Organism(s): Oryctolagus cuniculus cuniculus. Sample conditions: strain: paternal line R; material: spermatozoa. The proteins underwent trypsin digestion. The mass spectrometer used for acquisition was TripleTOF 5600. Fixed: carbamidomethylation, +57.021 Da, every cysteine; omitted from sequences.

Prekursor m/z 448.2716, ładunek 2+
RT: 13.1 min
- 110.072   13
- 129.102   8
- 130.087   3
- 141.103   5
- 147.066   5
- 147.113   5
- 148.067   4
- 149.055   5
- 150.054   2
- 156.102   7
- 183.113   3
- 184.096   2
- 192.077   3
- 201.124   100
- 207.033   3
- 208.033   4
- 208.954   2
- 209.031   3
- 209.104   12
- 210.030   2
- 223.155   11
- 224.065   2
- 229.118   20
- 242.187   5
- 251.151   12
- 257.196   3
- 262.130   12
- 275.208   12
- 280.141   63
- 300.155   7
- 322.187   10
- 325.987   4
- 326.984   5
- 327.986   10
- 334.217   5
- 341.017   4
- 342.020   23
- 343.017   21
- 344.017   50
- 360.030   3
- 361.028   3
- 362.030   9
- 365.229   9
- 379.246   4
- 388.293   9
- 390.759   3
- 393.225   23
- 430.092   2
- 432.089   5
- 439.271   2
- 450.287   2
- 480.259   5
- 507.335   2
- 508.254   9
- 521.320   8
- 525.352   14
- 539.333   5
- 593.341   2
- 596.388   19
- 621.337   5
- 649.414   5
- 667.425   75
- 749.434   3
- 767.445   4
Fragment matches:
  147.113 y1
  275.208 y2
  388.293 y3
  525.352 y4
  596.388 y5
  667.425 y6
  334.217 y6++
  390.759 y7++
  229.118 b2
  300.155 b3
  508.254 b5
  621.337 b6
  749.434 b7
  129.102 y1-H2O
  130.087 y1-NH3
  257.196 y2-H2O
  201.124 a2
  480.259 a5
  593.341 a6
  439.271 precursor-H2O++
  209.104 int AH
  223.155 int HI-CO
  242.187 int IK
  251.151 int HI
  280.141 int AAH
  322.187 int AHI
  379.246 int HIK
  393.225 int IAAH
  110.072 immonium H
Potential peptides:
1) DIAAHIKK - secure
Modifications: none; Elemental formula: C40H70N12O11; Calculated mass: 894.5287 Da; Precursor mass error: -0.1 ppm; Backbone bonds with an ion: 7 of 7; Neutral mass: 894.529 Da; Residues the ladder does not order: none